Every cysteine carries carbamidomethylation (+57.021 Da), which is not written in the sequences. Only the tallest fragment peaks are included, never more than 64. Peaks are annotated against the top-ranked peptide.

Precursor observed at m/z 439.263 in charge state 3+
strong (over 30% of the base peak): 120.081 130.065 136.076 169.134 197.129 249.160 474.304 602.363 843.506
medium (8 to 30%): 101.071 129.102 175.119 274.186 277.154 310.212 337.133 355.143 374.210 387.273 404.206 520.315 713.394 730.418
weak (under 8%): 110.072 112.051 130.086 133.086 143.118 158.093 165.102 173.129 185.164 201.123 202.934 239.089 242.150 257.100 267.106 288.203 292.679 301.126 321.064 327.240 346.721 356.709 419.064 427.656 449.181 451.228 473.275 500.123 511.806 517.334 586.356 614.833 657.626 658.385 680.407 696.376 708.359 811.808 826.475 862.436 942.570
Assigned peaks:
m/z 175.119: y1
m/z 274.186: y2
m/z 387.273: y3
m/z 474.304: y4
m/z 602.363: y5
m/z 730.418: y6
m/z 843.506: y7
m/z 942.570: y8
m/z 520.315: y9 2+
m/z 277.154: b2
m/z 374.210: b3
m/z 473.275: b4
m/z 586.356: b5
m/z 158.093: y1-NH3
m/z 292.679: y5-H2O 2+
m/z 713.394: y6-NH3
m/z 356.709: y6-H2O 2+
m/z 826.475: y7-NH3
m/z 511.806: y9-NH3 2+
m/z 249.160: a2
m/z 658.385: prec 2+
m/z 169.134: int. PV-CO
m/z 173.129: int. SL-CO
m/z 197.129: int. PV
m/z 201.123: int. SL
m/z 242.150: int. LQ
m/z 310.212: int. PVL
m/z 101.071: immonium Q
m/z 136.076: immonium Y
Interpretation: LYPVLQQSLVR
Match confidence: 0.99
Formula: C61H102N16O16; Intensity explained: 70%; Protein match: Exosome complex component MTR3 (EXOSC6, Q5RKV6); Protein positions: 251-261; Order not fixed by the main ion series: L1-Y2

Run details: The biological material was derived from Homo sapiens. Experimental condition: strain: HEK293T; medium: DMEM with 10% fetal calf serum and 2 mM glutamine; method: Q Exactive, HCD, label-free. Proteolytic enzyme: trypsin. Spectra were acquired by HCD fragmentation.